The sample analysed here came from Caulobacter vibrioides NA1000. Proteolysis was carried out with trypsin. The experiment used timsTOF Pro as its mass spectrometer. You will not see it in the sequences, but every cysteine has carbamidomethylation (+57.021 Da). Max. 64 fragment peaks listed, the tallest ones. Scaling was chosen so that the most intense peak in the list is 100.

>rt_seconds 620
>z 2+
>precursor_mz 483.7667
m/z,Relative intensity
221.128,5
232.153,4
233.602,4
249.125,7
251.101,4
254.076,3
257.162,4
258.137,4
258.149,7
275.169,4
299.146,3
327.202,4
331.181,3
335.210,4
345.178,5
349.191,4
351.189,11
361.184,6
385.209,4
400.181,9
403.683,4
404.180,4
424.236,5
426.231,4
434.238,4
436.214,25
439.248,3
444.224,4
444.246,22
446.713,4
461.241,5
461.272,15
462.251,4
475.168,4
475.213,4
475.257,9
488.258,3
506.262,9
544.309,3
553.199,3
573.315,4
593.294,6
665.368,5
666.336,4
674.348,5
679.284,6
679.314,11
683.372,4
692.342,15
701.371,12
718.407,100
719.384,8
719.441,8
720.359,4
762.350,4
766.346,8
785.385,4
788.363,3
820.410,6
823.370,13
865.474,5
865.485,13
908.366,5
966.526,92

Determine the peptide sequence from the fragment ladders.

Given a precursor m/z of 483.7667 and a charge of 2+, the neutral mass equals 965.519 Da.

In the y series, reading runs from the C-terminus and begins at water plus a proton (19.018):
y2 275.169: +256.151 = possibly K + Q (order not shown)
y4 461.272: +186.103 = possibly S + V (order not shown)
y6 718.407: +257.135 = possibly A + W, or E + K, or R + T (order not shown)
y7 865.474: +147.067 = F
MH+ minus the last y ion: 101.05 = T

Take a proton (1.007) as the start and read the b series from the N-terminus:
b2 249.125: +248.118 = possibly F + T (order not shown)
b4 506.262: +257.137 = possibly E + K, or R + T (order not shown)
b5 593.294: +87.032 = S
b7 820.410: +227.116 = possibly L/I + N, or Q + V (order not shown)
From the final b ion to the full peptide (MH+, water subtracted): 128.11 = K

Joining the ladders at b 593.294 and y 275.169: 99.07 = V
Joining the ladders at b 820.410 and y 275.169: 128.05 = Q

What the steps support is TF<gap 257.137>SVQK; they leave the rest open.

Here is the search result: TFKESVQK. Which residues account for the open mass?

KE weighs 257.138, for the gap of 257.137.
Calculated mass 965.518 Da; observed 965.519 Da.

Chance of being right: 0.99
Peak labels:
m/z 275.169: y2
m/z 461.272: y4
m/z 718.407: y6
m/z 865.474: y7
m/z 249.125: b2
m/z 506.262: b4
m/z 593.294: b5
m/z 820.410: b7
m/z 257.162: y2-H2O
m/z 258.149: y2-NH3
m/z 444.246: y4-NH3
m/z 701.371: y6-NH3
m/z 351.189: y6-NH3²⁺
m/z 424.236: y7-H2O²⁺
m/z 488.258: b4-H2O
m/z 674.348: b6-H2O
m/z 221.128: a2
m/z 475.257: precursor-NH3²⁺
m/z 966.526: precursor
m/z 345.178: internal KES